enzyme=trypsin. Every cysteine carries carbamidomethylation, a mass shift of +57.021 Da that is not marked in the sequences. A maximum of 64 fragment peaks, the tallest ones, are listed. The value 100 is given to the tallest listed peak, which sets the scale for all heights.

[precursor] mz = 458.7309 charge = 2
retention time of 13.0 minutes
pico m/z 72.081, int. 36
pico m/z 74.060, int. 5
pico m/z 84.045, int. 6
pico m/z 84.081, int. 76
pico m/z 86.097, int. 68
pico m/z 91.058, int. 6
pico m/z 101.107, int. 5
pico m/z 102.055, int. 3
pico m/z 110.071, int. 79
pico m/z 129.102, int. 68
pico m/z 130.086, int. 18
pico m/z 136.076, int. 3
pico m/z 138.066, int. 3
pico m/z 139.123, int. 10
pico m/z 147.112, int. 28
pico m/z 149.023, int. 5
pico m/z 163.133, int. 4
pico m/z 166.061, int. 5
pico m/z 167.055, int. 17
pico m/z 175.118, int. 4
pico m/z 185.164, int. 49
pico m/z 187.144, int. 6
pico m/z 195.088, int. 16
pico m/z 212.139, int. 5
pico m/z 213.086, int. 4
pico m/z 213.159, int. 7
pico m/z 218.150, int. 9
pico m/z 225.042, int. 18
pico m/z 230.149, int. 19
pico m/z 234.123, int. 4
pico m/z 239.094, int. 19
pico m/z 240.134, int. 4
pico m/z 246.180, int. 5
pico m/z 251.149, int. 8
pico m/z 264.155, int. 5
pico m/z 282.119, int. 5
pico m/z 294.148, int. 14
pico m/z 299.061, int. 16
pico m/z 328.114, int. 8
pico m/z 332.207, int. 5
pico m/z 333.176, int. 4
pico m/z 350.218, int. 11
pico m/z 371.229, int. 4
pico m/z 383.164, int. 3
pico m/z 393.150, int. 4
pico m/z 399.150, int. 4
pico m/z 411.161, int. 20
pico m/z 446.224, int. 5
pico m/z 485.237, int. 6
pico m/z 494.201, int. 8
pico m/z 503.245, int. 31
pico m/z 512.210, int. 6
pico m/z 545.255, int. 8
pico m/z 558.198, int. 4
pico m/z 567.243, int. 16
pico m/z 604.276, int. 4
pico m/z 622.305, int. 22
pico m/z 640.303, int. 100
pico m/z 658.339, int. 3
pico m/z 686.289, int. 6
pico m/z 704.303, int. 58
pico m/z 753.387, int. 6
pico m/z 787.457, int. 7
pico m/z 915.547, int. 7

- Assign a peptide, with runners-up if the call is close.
  VIHGSEM(ox)K
Estimated probability: 99%
Other possibilities: none found

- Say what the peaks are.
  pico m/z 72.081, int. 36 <immonium V>
pico m/z 74.060, int. 5 <unassigned>
pico m/z 84.045, int. 6 <immonium E-H2O>
pico m/z 84.081, int. 76 <immonium K-NH3>
pico m/z 86.097, int. 68 <immonium L/I>
pico m/z 91.058, int. 6 <unassigned>
pico m/z 101.107, int. 5 <immonium K>
pico m/z 102.055, int. 3 <immonium E>
pico m/z 110.071, int. 79 <immonium H>
pico m/z 129.102, int. 68 <y1-H2O>
pico m/z 130.086, int. 18 <y1-NH3>
pico m/z 136.076, int. 3 <unassigned>
pico m/z 138.066, int. 3 <unassigned>
pico m/z 139.123, int. 10 <unassigned>
pico m/z 147.112, int. 28 <y1>
pico m/z 149.023, int. 5 <unassigned>
pico m/z 163.133, int. 4 <unassigned>
pico m/z 166.061, int. 5 <unassigned>
pico m/z 167.055, int. 17 <unassigned>
pico m/z 175.118, int. 4 <unassigned>
pico m/z 185.164, int. 49 <a2>
pico m/z 187.144, int. 6 <unassigned>
pico m/z 195.088, int. 16 <unassigned>
pico m/z 212.139, int. 5 <unassigned>
pico m/z 213.086, int. 4 <unassigned>
pico m/z 213.159, int. 7 <b2>
pico m/z 218.150, int. 9 <unassigned>
pico m/z 225.042, int. 18 <unassigned>
pico m/z 230.149, int. 19 <y2-CH4SO>
pico m/z 234.123, int. 4 <unassigned>
pico m/z 239.094, int. 19 <unassigned>
pico m/z 240.134, int. 4 <unassigned>
pico m/z 246.180, int. 5 <unassigned>
pico m/z 251.149, int. 8 <unassigned>
pico m/z 264.155, int. 5 <unassigned>
pico m/z 282.119, int. 5 <internal HGS>
pico m/z 294.148, int. 14 <y2>
pico m/z 299.061, int. 16 <unassigned>
pico m/z 328.114, int. 8 <unassigned>
pico m/z 332.207, int. 5 <b3-H2O>
pico m/z 333.176, int. 4 <unassigned>
pico m/z 350.218, int. 11 <b3>
pico m/z 371.229, int. 4 <unassigned>
pico m/z 383.164, int. 3 <unassigned>
pico m/z 393.150, int. 4 <unassigned>
pico m/z 399.150, int. 4 <unassigned>
pico m/z 411.161, int. 20 <internal HGSE>
pico m/z 446.224, int. 5 <y4-CH4SO>
pico m/z 485.237, int. 6 <unassigned>
pico m/z 494.201, int. 8 <unassigned>
pico m/z 503.245, int. 31 <y5-CH4SO>
pico m/z 512.210, int. 6 <unassigned>
pico m/z 545.255, int. 8 <unassigned>
pico m/z 558.198, int. 4 <unassigned>
pico m/z 567.243, int. 16 <y5>
pico m/z 604.276, int. 4 <unassigned>
pico m/z 622.305, int. 22 <unassigned>
pico m/z 640.303, int. 100 <y6-CH4SO>
pico m/z 658.339, int. 3 <unassigned>
pico m/z 686.289, int. 6 <y6-H2O>
pico m/z 704.303, int. 58 <y6>
pico m/z 753.387, int. 6 <y7-CH4SO>
pico m/z 787.457, int. 7 <unassigned>
pico m/z 915.547, int. 7 <unassigned>

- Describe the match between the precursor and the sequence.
  Compared with the calculated m/z (458.7315), the error amounts to -1.3 ppm.